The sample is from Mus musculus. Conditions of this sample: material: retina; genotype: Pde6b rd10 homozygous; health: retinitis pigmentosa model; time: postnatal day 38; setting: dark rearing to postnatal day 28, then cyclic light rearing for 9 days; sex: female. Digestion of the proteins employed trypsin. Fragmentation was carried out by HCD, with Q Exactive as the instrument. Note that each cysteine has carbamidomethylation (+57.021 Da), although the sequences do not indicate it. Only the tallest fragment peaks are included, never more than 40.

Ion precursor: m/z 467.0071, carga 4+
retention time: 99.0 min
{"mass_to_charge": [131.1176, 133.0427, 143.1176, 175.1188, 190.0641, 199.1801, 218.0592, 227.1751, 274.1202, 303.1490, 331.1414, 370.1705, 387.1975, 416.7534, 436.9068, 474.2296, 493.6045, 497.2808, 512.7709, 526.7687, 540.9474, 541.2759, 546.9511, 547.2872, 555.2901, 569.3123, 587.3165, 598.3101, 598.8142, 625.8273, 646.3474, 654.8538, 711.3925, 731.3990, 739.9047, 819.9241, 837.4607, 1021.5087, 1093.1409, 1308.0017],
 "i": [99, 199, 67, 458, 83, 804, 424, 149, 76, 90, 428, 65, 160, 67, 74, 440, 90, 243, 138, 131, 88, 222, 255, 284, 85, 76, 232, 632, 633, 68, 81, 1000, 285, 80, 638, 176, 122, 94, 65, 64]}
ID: LLCGLLSDRLHISPDR, probability 0.99
Molecular formula: C80H137N25O24S | Monoisotopic mass: 1863.9989 Da | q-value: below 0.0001 | From protein: Macrophage migration inhibitory factor (Mif, P34884) | Position in protein: 79-94 | Taxon: Mus musculus | Precursor neutral mass: 1863.999 Da
Ions assigned:
- 654.8538: y11²⁺
- 199.1801: a2
- 739.9047: b13²⁺
- 598.8142: y10²⁺+i
- 598.3101: y10²⁺
- 175.1188: y1
- 474.2296: y4
- 331.1414: int LCG
- 218.0592: int CG
- 711.3925: y12²⁺
- 547.2872: y14³⁺+i
- 546.9511: y14³⁺
- 497.2808: y8²⁺
- 587.3165: y5
- 133.0427: imm C(cam)
- 819.9241: y14²⁺
- 387.1975: y3
- 227.1751: b2
- 837.4607: y7
- 493.6045: b13³⁺
- 190.0641: int CG-CO
- 646.3474: y11-NH3²⁺
- 731.3990: b13-NH3²⁺
- 274.1202: int LC
- 569.3123: y5-H2O
- 436.9068: y11³⁺
- 370.1705: y3-NH3